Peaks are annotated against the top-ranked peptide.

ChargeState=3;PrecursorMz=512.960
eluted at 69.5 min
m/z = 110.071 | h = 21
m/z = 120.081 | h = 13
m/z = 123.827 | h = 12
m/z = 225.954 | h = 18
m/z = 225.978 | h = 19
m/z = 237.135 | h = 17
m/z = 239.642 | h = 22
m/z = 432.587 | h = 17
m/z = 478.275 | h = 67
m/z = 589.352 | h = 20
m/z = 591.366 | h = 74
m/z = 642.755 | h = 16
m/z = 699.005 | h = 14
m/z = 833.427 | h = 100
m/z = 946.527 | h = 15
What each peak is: y5 at 589.352, y7 at 833.427, y8 at 946.527, b2 at 237.135, b4 at 478.275, b4^2 at 239.642, b5 at 591.366, H immonium at 110.071
Matches:
1) HVLQLLDEIESIK | 90%
Modifications: none | Elemental formula: C69H117N17O22 | Calculated mass: 1535.8559 Da | Backbone bonds with an ion: 5 of 12 | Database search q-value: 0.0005

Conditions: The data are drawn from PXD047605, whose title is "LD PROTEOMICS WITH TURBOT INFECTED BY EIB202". This one is from Scophthalmus maximus. Experimental condition: material: liver lipid droplets; time: 48 hours post-injection; treatment: PBS injection (control). For digestion, trypsin was used. The instrument was Q Exactive HF, and the fragmentation method was HCD.